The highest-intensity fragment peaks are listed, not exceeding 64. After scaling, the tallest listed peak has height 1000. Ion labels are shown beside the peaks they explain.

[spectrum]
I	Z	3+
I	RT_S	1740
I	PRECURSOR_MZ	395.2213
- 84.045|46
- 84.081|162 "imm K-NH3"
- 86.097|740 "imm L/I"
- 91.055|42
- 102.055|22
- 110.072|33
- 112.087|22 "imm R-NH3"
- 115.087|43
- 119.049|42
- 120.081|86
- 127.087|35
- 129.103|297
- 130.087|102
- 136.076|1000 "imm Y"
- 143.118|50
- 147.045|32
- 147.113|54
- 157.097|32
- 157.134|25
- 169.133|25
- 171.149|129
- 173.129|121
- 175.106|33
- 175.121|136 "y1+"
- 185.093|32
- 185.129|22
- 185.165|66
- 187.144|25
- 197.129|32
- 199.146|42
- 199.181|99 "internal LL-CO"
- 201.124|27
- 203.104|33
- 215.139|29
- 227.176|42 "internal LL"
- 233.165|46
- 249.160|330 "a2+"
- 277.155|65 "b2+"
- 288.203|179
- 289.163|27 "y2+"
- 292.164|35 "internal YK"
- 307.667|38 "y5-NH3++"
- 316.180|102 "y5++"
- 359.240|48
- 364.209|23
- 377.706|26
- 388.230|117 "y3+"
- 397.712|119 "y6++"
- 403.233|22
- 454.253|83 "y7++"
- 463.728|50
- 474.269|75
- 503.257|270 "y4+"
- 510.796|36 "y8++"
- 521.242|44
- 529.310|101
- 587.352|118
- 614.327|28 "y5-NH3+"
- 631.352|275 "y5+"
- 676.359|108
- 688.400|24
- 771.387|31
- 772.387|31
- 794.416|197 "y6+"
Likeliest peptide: YLLYKDVNR
Confidence in the match: secure
Modified residues: none
Chemical formula: C55H86N14O15
Mass error: +2.0 ppm
Explained intensity: 61%
Backbone bonds with an ion: 8 of 8
Measured neutral mass: 1182.642 Da
Order not shown by the fragments: none

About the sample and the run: The sample is from Burkholderia sp. H5.7(2011). Conditions of this sample: strain: SRS-46; genome: SAMN08567954; material: cells; treatment: untreated (no uranium); dose: 0 µM uranium; time: 1 day; medium: 4 M medium with 0.04% yeast extract. Digestion: trypsin. Recorded on Q Exactive.